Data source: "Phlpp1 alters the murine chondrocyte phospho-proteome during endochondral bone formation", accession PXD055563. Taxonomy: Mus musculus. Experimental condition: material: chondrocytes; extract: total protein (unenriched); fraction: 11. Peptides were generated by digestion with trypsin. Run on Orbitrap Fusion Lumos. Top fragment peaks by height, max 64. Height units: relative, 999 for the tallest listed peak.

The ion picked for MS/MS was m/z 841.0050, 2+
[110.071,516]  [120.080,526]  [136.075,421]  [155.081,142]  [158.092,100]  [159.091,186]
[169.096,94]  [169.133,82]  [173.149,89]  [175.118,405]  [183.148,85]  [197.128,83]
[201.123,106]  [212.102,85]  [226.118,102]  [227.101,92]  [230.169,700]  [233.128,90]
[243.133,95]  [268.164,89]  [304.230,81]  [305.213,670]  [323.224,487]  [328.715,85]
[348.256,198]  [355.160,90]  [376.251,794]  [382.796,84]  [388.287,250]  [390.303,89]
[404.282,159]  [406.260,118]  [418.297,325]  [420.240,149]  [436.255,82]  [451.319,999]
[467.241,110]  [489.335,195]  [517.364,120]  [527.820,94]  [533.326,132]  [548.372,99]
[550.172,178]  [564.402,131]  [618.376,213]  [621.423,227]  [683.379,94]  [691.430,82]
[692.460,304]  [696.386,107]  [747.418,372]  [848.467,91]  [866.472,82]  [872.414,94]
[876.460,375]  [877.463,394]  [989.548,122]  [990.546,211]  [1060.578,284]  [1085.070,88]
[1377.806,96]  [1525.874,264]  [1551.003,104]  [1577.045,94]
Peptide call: [TMTpro]-ALEEELAGLK[TMTpro]
Confidence: 99%
Mods: a TMTpro tag on the N-terminus and a TMTpro tag on K10
Elemental formula: C63[13C]14H131N13[15N]4O23
Calculated monoisotopic mass: 1679.9955 Da
Share of listed intensity explained: 40%
Bonds covered: 9 of 9
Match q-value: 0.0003
Protein: Structural maintenance of chromosomes protein 2 (Smc2, Q8CG48)
Position in protein: 697-706
Taxon: Mus musculus
Neutral mass: 1679.995 Da
Stretches of unproven order: none
Interpreted peaks: cleaved tag at 305.213; a1 at 348.256; b1 at 376.251; y1 at 451.319; b2 at 489.335; y2 at 564.402; b3 at 618.376; y3 at 621.423; y4 at 692.460; b4 at 747.418; a5 at 848.467; b5 at 876.460; b5 iso1 at 877.463; b6 at 989.548; b7 at 1060.578